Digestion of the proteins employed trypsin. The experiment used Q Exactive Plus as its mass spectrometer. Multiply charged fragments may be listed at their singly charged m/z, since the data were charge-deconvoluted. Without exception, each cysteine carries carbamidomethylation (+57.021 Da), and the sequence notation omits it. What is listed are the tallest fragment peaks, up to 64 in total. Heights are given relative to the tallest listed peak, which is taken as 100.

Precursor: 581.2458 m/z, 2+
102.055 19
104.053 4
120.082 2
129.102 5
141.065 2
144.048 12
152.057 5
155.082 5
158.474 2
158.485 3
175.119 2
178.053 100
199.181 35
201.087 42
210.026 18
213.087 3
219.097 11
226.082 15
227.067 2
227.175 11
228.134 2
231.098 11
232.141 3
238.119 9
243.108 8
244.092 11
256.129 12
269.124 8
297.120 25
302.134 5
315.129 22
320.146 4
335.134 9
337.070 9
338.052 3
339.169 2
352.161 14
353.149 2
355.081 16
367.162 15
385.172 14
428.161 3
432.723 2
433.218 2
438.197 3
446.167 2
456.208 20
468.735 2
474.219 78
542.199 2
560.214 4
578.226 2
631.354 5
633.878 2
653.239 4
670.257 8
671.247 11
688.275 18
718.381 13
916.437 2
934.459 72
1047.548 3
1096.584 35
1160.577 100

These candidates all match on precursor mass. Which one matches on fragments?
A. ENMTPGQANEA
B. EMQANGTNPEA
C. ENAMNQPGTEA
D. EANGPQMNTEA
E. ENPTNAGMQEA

Chosen: C (ENAMNQPGTEA).

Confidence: 0.99
Ions assigned:
m/z 219.097: y2
m/z 320.146: y3
m/z 474.219: y5
m/z 244.092: b2
m/z 315.129: b3
m/z 446.167: b4
m/z 560.214: b5
m/z 688.275: b6
m/z 201.087: y2-18
m/z 302.134: y3-18
m/z 456.208: y5-18
m/z 226.082: b2-18
m/z 227.067: b2-17
m/z 297.120: b3-18
m/z 428.161: b4-18
m/z 542.199: b5-18
m/z 670.257: b6-18
m/z 671.247: b6-17
m/z 102.055: a1
m/z 238.119: internal-PGT-18
m/z 256.129: internal-PGT
m/z 385.172: internal-PGTE
m/z 104.053: Imm-M